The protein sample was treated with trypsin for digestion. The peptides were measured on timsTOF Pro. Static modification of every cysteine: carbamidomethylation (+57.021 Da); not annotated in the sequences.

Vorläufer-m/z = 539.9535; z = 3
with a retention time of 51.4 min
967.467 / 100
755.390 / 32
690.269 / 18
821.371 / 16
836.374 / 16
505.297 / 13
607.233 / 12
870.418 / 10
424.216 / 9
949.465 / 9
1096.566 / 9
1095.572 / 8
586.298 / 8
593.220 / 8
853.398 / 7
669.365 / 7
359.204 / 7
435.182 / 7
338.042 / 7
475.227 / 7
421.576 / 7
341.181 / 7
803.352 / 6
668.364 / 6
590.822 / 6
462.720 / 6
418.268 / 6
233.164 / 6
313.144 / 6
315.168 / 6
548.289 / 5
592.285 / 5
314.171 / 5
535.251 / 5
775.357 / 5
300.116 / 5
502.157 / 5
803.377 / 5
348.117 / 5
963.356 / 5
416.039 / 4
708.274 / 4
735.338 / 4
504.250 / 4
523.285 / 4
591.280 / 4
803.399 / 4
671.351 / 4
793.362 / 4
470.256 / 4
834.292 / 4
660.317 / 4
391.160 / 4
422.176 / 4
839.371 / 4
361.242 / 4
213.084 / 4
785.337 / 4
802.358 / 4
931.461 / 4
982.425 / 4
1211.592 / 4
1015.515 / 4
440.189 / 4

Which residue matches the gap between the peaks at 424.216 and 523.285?
The peaks are 99.069 apart, matching valine (V) with residue mass 99.068.

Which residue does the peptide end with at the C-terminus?
Lysine (K)

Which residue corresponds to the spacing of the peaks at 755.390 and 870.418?
Difference 115.028, in line with aspartate (D) (residue mass 115.027).

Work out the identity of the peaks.
| m/z | ion |
|---|---|
| 213.084 | PD internal |
| 233.164 | a2 |
| 300.116 | PDS internal |
| 341.181 | KPD internal |
| 361.242 | y3 |
| 418.268 | y4 |
| 424.216 | b3 |
| 475.227 | y9-H2O^2 |
| 505.297 | y5 |
| 523.285 | b4 |
| 548.289 | y10^2 |
| 592.285 | b10-NH3^2 |
| 607.233 | PDSYSG internal |
| 668.364 | y6 |
| 755.390 | y7 |
| 853.398 | y8-NH3 |
| 870.418 | y8 |
| 949.465 | y9-H2O |
| 967.467 | y9 |
| 1095.572 | y10 |
| 1096.566 | y10 M+1 |

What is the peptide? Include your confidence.
LFYVKPDSYSGTLK (prob. 0.99)

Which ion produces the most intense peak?
At m/z 967.467: y9, corresponding to the last 9 residues (PDSYSGTLK), charge 1+.

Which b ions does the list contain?
b3 and b4.

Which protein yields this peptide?
Leukocyte cell-derived chemotaxin-2-like (LOC109080372, A0A8C1GDQ5, Cyprinus carpio), residues 111 to 124; it is shared, with other genes numbering 3.